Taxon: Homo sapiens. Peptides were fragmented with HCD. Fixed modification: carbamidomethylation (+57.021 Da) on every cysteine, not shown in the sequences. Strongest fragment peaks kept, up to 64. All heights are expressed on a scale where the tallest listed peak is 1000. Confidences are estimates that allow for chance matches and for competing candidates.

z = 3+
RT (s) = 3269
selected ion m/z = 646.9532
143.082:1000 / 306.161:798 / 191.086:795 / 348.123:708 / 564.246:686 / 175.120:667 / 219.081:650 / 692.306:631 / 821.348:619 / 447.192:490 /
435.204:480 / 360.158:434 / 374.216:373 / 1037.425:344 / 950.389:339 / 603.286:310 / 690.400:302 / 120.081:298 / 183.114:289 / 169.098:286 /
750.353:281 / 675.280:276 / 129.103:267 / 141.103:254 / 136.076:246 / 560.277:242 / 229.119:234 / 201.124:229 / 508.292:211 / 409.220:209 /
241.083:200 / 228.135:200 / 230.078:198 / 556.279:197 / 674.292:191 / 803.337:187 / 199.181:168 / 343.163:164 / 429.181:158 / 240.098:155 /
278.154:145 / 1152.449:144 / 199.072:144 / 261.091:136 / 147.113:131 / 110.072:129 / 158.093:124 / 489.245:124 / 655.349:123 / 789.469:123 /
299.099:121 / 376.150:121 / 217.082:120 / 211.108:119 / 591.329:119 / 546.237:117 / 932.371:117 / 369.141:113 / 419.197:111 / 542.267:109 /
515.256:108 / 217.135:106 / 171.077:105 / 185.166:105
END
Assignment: SMEVILNDSEEQEEMR
Certainty: very high
Mods: none
Molecular formula: C77H127N21O33S2
Protein match: Protein transport protein Sec16B (SEC16B, Q96JE7)
Residues: 310-325
Organism: Homo sapiens
Precursor neutral mass: 1937.838 Da
Fragment matches:
y2 306.16
a2 191.09
b3 348.12
y4 564.25
y1 175.12
b2 219.08
y5 692.31
y6 821.35
b4 447.19
y3 435.20
internal MEV 360.16
y8 1037.43
y7 950.39
y5-17 675.28
b5 560.28
internal EV 229.12
internal EV-28 201.12
internal LN 228.14
internal ND 230.08
y5-18 674.29
y6-18 803.34
internal LND 343.16
b4-18 429.18
y9 1152.45
internal SE-18 199.07
internal ME 261.09
y1-17 158.09
b6-18 655.35
internal SE 217.08
internal EV-18 211.11
y4-18 546.24
a4 419.20
b5-18 542.27